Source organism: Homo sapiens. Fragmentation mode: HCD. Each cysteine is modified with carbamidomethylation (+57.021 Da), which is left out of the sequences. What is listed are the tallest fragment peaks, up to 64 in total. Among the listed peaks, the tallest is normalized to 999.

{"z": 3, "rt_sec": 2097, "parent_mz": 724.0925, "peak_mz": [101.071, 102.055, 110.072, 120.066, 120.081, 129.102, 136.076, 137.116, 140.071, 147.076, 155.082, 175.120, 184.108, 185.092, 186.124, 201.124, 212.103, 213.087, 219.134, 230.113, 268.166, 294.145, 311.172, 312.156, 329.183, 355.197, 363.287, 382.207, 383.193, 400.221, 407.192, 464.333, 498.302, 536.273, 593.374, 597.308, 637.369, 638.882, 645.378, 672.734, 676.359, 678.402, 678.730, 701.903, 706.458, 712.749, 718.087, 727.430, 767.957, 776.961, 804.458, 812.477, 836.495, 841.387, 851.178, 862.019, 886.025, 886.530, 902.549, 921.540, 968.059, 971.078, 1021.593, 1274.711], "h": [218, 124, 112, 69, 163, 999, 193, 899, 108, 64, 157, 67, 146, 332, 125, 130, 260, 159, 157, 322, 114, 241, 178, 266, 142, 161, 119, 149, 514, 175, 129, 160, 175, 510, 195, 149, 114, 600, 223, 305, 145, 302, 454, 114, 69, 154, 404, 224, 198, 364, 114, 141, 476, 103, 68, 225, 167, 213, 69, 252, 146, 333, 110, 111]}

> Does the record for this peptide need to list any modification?
No reportable modification.

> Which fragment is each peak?
y1+ +T at 120.066, y2+ +V at 219.134, y8+ at 676.359, y9+ +K at 804.458, y13+ at 1274.711, y14++ +K at 701.903, y17++ +GVI at 836.495, y18++ +V at 886.025, y19++ +A at 921.540, y20++ +V at 971.078, y21++ +T at 1021.593, b2+ +QT at 230.113, b3+ +V at 329.183, b4+ +A at 400.221, y1-H2O+ at 102.055, y2-H2O+ at 201.124, b2-H2O+ at 212.103, b2-NH3+ at 213.087, b3-H2O+ at 311.172, b3-NH3+ at 312.156, b4-H2O+ at 382.207, b4-NH3+ at 383.193, b7-H2O+ at 637.369, b20-NH3++ at 968.059, a1+ at 101.071, prec-H2O+++ at 718.087, y18++ isotope at 886.530

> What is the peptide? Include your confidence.
QTVAVGVIKNVEKKSGGAGKVT
Estimated confidence: 99%

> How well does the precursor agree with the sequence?
The error is +3.5 ppm, given a calculated m/z of 724.0900.

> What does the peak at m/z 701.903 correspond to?
Ion y14++ is the peak at m/z 701.903: the last 14 residues (KNVEKKSGGAGKVT), charge 2+.

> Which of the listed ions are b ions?
b2, b3 and b4.